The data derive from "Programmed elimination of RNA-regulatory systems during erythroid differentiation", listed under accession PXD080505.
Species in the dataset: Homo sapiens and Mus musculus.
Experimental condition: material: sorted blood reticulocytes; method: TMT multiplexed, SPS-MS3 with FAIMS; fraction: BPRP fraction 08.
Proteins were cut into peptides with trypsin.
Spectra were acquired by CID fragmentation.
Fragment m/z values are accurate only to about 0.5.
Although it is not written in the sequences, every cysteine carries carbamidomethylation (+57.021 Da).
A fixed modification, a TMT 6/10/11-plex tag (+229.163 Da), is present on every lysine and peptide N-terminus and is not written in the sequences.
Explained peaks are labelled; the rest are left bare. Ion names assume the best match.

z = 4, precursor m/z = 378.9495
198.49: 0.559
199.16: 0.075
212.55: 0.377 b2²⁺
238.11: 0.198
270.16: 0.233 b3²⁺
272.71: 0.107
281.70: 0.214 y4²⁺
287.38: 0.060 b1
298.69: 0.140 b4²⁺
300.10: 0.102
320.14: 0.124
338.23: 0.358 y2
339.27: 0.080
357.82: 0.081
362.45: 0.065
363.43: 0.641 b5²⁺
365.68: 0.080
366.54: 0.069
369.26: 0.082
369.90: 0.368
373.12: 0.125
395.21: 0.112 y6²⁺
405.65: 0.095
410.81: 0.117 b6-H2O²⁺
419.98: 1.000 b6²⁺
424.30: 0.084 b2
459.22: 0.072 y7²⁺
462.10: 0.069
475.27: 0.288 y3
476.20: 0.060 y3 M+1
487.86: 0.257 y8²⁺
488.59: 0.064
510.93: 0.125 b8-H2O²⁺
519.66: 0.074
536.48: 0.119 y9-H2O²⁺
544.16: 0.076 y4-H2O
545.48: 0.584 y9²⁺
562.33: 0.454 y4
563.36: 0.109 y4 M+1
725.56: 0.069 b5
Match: GHDGELISHYR 0.99
Monoisotopic mass: 1511.7684 Da
Precursor error: +0.3 ppm
Matched intensity: 70%
Protein match: Ubiquitin carboxyl-terminal hydrolase 25 (Usp25, P57080)
Protein positions: 918-928